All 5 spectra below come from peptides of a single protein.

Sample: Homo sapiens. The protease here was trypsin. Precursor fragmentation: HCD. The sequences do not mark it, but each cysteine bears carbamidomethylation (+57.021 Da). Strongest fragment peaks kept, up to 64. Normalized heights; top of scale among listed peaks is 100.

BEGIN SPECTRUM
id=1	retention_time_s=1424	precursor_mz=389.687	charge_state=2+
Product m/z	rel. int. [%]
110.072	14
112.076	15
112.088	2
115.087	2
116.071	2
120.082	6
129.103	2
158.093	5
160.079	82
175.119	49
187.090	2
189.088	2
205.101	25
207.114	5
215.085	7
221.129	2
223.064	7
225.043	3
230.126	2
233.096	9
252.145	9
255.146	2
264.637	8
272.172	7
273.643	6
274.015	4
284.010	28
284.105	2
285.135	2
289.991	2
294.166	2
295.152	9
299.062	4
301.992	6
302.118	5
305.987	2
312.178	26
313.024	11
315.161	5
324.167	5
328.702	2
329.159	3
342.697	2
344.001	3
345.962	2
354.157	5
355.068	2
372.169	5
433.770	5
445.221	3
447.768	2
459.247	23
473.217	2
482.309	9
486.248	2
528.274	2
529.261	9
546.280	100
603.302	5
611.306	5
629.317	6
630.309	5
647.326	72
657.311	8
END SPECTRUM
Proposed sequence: MTSFHR
Match confidence: 0.99
Identified fragments: 110.072 -> imm H, 112.088 -> imm R-NH3, 120.082 -> imm F, 158.093 -> y1-NH3, 175.119 -> y1, 189.088 -> int(TS), 205.101 -> a2, 215.085 -> b2-H2O, 233.096 -> b2, 264.637 -> y4-H2O++, 273.643 -> y4++, 285.135 -> int(FH), 294.166 -> y2-H2O, 295.152 -> y2-NH3, 302.118 -> b3-H2O, 312.178 -> y2, 315.161 -> y5-H2O++, 324.167 -> y5++, 354.157 -> int(SFH-H2O), 372.169 -> int(SFH), 459.247 -> y3, 473.217 -> int(TSFH), 528.274 -> y4-H2O, 546.280 -> y4, 629.317 -> y5-H2O, 647.326 -> y5

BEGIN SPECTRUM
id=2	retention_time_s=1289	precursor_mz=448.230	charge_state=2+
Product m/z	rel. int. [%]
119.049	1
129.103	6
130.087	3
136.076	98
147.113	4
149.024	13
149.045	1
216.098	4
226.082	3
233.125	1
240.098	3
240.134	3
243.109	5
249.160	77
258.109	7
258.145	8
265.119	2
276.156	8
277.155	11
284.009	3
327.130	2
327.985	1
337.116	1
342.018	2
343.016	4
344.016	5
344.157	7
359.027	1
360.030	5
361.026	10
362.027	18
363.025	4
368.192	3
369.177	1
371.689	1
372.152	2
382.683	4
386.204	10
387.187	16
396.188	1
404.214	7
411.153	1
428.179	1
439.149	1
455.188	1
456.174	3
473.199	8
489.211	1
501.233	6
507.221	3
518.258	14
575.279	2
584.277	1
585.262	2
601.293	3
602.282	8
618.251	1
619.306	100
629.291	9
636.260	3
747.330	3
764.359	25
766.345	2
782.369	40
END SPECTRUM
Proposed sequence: IYTNQEK
Match confidence: 0.99
Identified fragments: 129.103 -> y1-H2O, 130.087 -> y1-NH3, 136.076 -> imm Y, 147.113 -> y1, 216.098 -> int(TN), 240.098 -> int(QE-H2O), 243.109 -> int(NQ), 249.160 -> a2, 258.109 -> int(QE), 258.145 -> y2-H2O, 265.119 -> int(YT), 276.156 -> y2, 277.155 -> b2, 344.157 -> int(TNQ), 372.152 -> int(NQE), 382.683 -> y6-H2O++, 386.204 -> y3-H2O, 387.187 -> y3-NH3, 404.214 -> y3, 473.199 -> int(TNQE), 501.233 -> y4-NH3, 507.221 -> int(YTNQ), 518.258 -> y4, 601.293 -> y5-H2O, 619.306 -> y5, 764.359 -> y6-H2O, 782.369 -> y6

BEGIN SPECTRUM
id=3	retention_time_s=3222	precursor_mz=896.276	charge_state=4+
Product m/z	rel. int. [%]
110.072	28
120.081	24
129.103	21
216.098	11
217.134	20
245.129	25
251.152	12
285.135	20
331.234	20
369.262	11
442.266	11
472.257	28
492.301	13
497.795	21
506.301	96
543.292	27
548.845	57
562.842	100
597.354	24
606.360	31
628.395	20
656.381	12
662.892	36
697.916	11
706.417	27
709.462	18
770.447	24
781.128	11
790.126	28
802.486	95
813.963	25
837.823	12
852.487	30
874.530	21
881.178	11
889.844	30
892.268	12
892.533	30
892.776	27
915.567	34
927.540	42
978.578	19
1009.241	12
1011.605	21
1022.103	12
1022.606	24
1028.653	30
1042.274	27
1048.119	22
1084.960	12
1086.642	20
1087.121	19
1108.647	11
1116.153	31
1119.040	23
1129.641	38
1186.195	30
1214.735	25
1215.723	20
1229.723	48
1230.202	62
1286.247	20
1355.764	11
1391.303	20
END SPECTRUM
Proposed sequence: LVRMKVFHLSLSQSVVLRHHWILPFVQALK
Match confidence: 0.99
Identified fragments: 110.072 -> imm H, 120.081 -> imm F, 129.103 -> y1-H2O, 216.098 -> int(SQ), 217.134 -> int(PF-CO), 245.129 -> int(PF), 251.152 -> int(HL), 285.135 -> int(FH), 331.234 -> y3, 369.262 -> b3, 442.266 -> b11+++, 472.257 -> int(PFVQ), 497.795 -> b8-NH3++, 506.301 -> b8++, 543.292 -> int(PFVQA), 562.842 -> b9++, 597.354 -> b10-H2O++, 606.360 -> b10++, 628.395 -> b5, 656.381 -> int(PFVQAL), 662.892 -> b11++, 706.417 -> b12++, 709.462 -> b6-H2O, 770.447 -> b13++, 790.126 -> b20+++, 802.486 -> y7, 813.963 -> b14++, 874.530 -> b7, 889.844 -> b22+++, 915.567 -> y8, 927.540 -> b23+++, 978.578 -> y16++, 1011.605 -> b8, 1022.103 -> y17++, 1022.606 -> y17++ isotope, 1028.653 -> y9, 1116.153 -> b19++, 1129.641 -> y19++, 1186.195 -> y20++, 1214.735 -> y10, 1229.723 -> y21++, 1286.247 -> y22++

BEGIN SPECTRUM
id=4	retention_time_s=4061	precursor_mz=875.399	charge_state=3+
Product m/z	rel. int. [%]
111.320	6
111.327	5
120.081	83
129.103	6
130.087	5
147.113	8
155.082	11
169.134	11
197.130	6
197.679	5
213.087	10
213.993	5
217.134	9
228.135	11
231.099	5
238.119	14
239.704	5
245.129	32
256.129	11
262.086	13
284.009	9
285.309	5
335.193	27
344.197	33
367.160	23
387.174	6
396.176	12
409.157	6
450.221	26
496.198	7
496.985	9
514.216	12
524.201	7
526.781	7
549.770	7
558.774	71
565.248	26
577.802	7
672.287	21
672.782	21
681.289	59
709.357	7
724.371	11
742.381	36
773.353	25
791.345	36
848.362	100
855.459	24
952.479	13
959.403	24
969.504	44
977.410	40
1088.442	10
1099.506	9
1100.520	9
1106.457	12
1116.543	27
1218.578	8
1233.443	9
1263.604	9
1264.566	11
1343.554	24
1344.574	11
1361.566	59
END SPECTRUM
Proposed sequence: FPVPDSVLNM[Oxidation]FPGTEEGPEDDSTK
Match confidence: 0.99
Identified fragments: 120.081 -> imm F, 129.103 -> y1-H2O, 130.087 -> y1-NH3, 147.113 -> y1, 155.082 -> int(PG), 169.134 -> int(PV-CO), 197.130 -> int(PV), 213.087 -> int(PD), 217.134 -> a2, 228.135 -> int(LN), 231.099 -> int(TE), 238.119 -> int(PGT-H2O), 245.129 -> b2, 256.129 -> int(PGT), 262.086 -> int(NM[Oxidation]), 335.193 -> y3, 344.197 -> b3, 387.174 -> y7-H2O++, 396.176 -> y7++, 409.157 -> int(NM[Oxidation]F), 450.221 -> y4, 514.216 -> int(PGTEE), 565.248 -> y5, 672.287 -> y13-H2O++, 672.782 -> y13-NH3++, 681.289 -> y13++, 724.371 -> b7-H2O, 742.381 -> b7, 791.345 -> y7, 848.362 -> y8, 855.459 -> b8, 952.479 -> b9-NH3, 959.403 -> y9-H2O, 969.504 -> b9, 977.410 -> y9, 1088.442 -> y10-H2O, 1099.506 -> b10-NH3, 1106.457 -> y10, 1116.543 -> b10, 1263.604 -> b11, 1343.554 -> y13-H2O, 1361.566 -> y13

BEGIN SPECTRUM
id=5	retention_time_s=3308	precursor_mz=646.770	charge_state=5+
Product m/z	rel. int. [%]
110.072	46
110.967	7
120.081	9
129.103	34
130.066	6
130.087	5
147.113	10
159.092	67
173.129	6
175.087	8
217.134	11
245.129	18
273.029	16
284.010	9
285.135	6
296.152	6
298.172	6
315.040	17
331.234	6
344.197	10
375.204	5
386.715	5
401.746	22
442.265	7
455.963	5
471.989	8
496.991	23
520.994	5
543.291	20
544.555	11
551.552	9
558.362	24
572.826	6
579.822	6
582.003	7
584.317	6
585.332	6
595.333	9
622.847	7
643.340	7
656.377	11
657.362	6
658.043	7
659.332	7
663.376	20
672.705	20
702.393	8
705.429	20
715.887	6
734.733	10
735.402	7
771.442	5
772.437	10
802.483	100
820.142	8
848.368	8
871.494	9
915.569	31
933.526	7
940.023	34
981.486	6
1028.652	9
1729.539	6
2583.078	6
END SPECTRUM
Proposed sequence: M[Oxidation]KVFHLSLSQSVVLRHHWILPFVQALK
Match confidence: 0.99
Identified fragments: 110.072 -> imm H, 120.081 -> imm F, 129.103 -> y1-H2O, 130.087 -> y1-NH3, 147.113 -> y1, 159.092 -> imm W, 217.134 -> int(PF-CO), 245.129 -> int(PF), 285.135 -> int(FH), 331.234 -> y3, 344.197 -> int(PFV), 375.204 -> b3, 386.715 -> b6++, 401.746 -> y7++, 442.265 -> y4-NH3, 543.291 -> int(PFVQA), 558.362 -> y5, 595.333 -> b5-CH4SO, 656.377 -> int(PFVQAL), 659.332 -> b5, 672.705 -> b17+++, 705.429 -> y6, 734.733 -> b18+++, 802.483 -> y7, 820.142 -> y21+++, 871.494 -> b15++, 915.569 -> y8, 940.023 -> b16++, 1028.652 -> y9

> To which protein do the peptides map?
U6 snRNA phosphodiesterase 1 (USB1, Q9BQ65).

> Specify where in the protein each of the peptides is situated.
FPVPDSVLNMFPGTEEGPEDDSTK (43-66), LVRMKVFHLSLSQSVVLRHHWILPFVQALK (113-142), MKVFHLSLSQSVVLRHHWILPFVQALK (116-142), MTSFHR (145-150), IYTNQEK (160-166).

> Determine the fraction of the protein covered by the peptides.
67/265 residues (25%).